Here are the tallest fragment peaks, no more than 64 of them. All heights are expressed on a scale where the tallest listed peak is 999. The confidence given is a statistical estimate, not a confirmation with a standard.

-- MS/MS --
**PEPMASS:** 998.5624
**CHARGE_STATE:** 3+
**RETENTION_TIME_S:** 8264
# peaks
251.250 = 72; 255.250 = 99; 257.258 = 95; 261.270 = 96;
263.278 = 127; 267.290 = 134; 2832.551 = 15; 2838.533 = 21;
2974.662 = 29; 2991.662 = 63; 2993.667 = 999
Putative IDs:
* [+304.2071]-PYTPVSSDDDK[+304.2071]GFVDLVVK[+304.2071] (55%)
Assigned peaks: p+ (2993.667)

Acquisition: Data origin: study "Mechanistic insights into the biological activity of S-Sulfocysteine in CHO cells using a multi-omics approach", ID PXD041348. Organism(s): Cricetulus griseus. Cleaved with trypsin. Instrument: timsTOF Pro.